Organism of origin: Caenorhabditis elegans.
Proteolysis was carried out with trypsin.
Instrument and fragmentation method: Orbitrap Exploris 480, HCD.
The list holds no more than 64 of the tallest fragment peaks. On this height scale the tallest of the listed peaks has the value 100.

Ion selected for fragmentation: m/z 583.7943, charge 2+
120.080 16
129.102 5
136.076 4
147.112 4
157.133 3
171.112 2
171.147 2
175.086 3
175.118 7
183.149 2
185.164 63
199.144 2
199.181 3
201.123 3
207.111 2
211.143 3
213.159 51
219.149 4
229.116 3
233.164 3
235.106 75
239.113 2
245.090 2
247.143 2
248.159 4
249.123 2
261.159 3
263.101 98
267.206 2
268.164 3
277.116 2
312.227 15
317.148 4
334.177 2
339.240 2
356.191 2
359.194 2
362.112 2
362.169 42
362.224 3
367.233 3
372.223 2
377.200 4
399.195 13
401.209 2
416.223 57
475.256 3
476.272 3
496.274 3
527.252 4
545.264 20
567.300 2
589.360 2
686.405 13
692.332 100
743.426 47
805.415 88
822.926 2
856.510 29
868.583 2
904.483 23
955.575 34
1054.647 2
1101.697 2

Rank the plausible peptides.
DFVIFEPGSR
Chance of being right: 99%

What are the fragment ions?
120.080 imm. F | 175.118 y1 | 185.164 VI-CO internal | 213.159 VI internal | 219.149 FV-CO internal | 233.164 IF-CO internal | 235.106 a2 | 245.090 b2-H2O | 247.143 FV internal | 249.123 FE-CO internal | 261.159 IF internal | 263.101 b2 | 277.116 FE internal | 334.177 a3 | 362.169 b3 | 399.195 y4-NH3 | 416.223 y4 | 475.256 b4 | 527.252 y5-H2O | 545.264 y5 | 692.332 y6 | 805.415 y7 | 904.483 y8

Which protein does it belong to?
Probable isocitrate dehydrogenase [NAD] subunit beta, mitochondrial (idhb-1, Q93353), residues 296 to 305.